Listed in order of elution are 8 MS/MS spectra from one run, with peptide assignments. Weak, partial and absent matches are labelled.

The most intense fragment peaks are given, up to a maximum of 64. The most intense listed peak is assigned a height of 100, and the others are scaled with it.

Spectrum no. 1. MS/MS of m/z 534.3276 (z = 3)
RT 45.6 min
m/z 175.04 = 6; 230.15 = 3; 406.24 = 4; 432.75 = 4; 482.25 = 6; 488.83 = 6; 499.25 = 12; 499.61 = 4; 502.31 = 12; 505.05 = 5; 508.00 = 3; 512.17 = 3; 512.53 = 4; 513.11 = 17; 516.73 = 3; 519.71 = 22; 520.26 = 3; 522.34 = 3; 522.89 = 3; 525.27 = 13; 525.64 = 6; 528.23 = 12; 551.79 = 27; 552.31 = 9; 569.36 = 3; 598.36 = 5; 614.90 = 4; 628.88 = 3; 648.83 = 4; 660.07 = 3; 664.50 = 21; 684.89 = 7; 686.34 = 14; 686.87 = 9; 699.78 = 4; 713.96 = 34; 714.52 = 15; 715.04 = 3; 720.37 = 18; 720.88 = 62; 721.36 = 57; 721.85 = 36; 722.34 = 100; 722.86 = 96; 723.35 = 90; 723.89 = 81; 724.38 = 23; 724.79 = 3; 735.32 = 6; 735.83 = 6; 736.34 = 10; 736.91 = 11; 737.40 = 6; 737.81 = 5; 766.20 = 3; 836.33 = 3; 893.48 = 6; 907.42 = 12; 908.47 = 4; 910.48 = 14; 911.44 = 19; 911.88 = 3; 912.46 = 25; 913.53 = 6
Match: [+304.2071]-TYTK[+304.2071]PGAVR (likely)
Fragment ions:
* 175.04 = y1
* 406.24 = b1
* 499.25 = y5
* 551.79 = b4 2+
* 569.36 = b2
* 598.36 = y8 2+
* 628.88 = b6 2+
* 664.50 = b7 2+
* 713.96 = b8 2+

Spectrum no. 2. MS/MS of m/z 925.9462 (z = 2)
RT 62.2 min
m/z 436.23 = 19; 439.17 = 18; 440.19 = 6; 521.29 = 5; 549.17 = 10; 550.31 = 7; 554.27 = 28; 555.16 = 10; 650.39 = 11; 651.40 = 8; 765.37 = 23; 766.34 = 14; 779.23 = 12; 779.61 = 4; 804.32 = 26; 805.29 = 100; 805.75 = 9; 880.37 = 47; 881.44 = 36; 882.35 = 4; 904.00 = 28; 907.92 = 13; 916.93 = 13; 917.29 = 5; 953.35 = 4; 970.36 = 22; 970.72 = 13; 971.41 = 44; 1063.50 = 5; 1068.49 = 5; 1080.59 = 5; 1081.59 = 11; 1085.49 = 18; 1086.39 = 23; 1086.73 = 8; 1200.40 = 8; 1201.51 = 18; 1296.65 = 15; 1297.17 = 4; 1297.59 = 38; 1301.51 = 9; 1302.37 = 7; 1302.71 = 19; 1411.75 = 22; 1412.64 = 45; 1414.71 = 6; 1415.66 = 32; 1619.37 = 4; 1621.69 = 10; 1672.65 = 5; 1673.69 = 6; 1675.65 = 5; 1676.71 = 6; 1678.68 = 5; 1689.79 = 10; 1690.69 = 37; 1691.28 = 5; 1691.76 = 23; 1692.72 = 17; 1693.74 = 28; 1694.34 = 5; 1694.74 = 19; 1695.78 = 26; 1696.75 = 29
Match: no confident match

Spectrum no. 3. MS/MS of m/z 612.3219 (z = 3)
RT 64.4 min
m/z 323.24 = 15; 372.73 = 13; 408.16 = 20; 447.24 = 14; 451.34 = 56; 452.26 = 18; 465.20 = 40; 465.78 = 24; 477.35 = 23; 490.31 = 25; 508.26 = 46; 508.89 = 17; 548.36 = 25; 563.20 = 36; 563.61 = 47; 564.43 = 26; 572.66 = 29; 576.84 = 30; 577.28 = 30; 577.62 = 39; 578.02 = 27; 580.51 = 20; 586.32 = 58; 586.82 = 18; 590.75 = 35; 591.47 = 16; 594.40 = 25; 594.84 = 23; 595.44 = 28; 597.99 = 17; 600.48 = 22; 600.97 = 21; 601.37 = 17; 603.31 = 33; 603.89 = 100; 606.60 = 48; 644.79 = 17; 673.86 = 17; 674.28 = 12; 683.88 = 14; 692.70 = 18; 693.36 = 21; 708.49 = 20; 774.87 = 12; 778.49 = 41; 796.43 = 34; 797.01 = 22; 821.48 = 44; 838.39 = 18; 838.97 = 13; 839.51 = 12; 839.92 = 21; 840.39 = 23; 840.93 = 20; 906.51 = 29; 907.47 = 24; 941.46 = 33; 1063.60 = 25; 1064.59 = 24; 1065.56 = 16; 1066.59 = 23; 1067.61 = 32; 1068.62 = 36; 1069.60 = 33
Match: [+304.2071]-SHGSAANPFNIYPR (unlikely)
Fragment ions:
* 372.73 = b5 2+
* 465.20 = b7 2+
* 548.36 = y4
* 586.32 = b3
* 606.60 = precursor-H2O 3+
* 644.79 = b10 2+ or y12-H2O 2+
* 906.51 = y7

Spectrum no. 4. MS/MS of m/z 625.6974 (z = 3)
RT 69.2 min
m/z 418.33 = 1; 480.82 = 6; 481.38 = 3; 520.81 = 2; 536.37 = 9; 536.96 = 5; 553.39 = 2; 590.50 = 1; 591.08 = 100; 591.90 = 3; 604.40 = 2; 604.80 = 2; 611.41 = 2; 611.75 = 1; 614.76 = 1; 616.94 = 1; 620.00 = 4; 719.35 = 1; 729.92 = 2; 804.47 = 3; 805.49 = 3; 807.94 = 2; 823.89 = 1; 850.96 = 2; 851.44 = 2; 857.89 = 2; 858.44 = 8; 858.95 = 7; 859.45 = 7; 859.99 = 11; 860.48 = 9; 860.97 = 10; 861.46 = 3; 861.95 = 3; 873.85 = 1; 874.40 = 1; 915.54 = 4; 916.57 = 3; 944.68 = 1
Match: [+304.2071]-LGLTDRPVVVC[+57.0215]VSR (probable)
Fragment ions:
* 536.37 = y9 2+
* 804.47 = b5
* 850.96 = b13 2+
* 915.54 = y8

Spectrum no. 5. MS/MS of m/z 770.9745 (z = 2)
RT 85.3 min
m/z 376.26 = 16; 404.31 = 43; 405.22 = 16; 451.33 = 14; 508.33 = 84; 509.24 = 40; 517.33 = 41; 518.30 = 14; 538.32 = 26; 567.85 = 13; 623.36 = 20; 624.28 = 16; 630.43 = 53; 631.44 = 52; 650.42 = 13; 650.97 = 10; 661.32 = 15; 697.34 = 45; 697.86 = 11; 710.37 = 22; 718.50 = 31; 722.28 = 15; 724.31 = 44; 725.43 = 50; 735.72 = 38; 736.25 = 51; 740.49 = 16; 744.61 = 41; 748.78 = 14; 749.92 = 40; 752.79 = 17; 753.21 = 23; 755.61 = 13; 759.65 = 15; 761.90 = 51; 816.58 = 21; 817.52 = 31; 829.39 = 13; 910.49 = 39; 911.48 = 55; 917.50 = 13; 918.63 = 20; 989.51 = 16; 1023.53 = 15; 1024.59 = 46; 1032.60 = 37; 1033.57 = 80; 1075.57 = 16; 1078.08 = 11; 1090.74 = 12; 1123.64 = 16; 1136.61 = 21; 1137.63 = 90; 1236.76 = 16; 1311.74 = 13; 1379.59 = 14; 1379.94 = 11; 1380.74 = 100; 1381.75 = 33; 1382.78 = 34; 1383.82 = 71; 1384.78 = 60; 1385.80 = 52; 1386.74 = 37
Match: unknown

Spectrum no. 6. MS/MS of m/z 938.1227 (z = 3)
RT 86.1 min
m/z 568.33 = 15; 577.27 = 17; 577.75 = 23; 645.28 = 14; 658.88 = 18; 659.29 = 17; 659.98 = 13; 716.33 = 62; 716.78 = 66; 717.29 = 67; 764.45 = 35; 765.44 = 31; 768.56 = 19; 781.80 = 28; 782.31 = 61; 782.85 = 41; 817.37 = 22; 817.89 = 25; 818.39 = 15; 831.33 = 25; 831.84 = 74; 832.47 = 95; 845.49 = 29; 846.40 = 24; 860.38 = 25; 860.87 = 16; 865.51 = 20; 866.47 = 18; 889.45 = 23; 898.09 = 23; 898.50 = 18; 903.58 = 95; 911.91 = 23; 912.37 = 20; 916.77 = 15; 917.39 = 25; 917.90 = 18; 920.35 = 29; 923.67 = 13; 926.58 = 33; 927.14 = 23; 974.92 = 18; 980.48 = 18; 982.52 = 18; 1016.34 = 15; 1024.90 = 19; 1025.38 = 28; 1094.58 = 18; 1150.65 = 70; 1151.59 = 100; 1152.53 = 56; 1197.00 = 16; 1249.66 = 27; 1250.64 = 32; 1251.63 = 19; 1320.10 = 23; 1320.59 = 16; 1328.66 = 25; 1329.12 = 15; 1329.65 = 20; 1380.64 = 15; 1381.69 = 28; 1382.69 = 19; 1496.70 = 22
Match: no reliable match

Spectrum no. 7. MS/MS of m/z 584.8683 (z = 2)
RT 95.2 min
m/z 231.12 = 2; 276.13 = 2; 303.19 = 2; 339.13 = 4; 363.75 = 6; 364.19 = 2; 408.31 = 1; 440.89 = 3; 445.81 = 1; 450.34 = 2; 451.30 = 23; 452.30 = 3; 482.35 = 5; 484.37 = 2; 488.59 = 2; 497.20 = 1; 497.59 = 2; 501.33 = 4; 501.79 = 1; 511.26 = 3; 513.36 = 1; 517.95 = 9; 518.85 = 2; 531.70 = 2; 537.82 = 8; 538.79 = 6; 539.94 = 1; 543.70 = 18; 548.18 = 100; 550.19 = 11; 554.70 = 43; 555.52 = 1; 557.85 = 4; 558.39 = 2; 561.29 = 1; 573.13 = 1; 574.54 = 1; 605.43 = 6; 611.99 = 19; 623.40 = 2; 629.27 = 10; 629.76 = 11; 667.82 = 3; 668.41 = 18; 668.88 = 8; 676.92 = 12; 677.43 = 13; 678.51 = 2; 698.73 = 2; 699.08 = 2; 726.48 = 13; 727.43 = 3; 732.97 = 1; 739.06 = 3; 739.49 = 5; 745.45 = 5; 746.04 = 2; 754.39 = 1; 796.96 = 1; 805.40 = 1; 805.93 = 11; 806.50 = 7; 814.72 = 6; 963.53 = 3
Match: unknown

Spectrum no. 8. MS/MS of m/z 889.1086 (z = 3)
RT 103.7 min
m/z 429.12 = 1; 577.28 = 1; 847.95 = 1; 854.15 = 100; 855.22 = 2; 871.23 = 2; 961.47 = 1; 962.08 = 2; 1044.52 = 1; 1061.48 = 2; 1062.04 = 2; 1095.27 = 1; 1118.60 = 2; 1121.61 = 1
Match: unknown

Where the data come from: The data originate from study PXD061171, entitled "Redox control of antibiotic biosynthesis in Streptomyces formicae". The sample comes from Streptomyces formicae. The sample: material: whole-cell biomass; medium: SFM agar; time: 5 days growth. Protease for the digest: trypsin. Spectra from Orbitrap Eclipse, fragmentation method CID. Low-resolution MS/MS; allow 0.5 m/z on fragment masses.